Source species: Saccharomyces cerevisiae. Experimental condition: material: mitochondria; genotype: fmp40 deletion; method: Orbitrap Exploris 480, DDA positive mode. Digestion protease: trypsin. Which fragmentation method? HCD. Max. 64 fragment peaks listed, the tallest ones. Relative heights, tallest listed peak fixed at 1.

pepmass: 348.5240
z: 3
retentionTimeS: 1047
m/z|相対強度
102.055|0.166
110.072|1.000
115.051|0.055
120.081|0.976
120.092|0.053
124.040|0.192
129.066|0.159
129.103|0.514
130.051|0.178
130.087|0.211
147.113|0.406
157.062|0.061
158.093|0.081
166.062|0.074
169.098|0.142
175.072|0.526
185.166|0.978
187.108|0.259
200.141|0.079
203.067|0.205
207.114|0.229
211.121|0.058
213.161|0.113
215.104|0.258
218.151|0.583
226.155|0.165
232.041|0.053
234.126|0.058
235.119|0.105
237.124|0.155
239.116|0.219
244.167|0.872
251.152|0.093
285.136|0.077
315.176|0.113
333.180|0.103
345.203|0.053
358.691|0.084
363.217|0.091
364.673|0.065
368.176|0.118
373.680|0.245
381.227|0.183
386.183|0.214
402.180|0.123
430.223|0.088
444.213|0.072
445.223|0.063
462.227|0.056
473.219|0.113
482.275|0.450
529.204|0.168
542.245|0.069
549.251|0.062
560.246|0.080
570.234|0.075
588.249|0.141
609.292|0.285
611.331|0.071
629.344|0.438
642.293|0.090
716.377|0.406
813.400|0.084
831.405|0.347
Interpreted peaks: Imm-H at 110.072, Imm-F at 120.081, y1-H2O at 129.103, y1-NH3 at 130.087, y1 at 147.113, int. DS-CO at 175.072, a2 at 185.166, int. VD-CO at 187.108, int. DS at 203.067, int. TH-CO at 211.121, b2 at 213.161, int. VD at 215.104, y2-H2O at 226.155, int. HP at 235.119, int. TH at 239.116, y2 at 244.167, y5++ at 315.176, y6++ at 358.691, y3-H2O at 363.217, int. FTH-H2O at 368.176, y3 at 381.227, int. FTH at 386.183, int. SFTH at 473.219, y4 at 482.275, y5-H2O at 611.331, y5 at 629.344, y6 at 716.377, y7-H2O at 813.400, y7 at 831.405
Ranked matches:
1. LVDSFTHPK: almost certain, 99%
Calculated mass: 1042.5447 Da | Precursor mass error: +5.2 ppm | Matched intensity: 69% | Taxon: Saccharomyces cerevisiae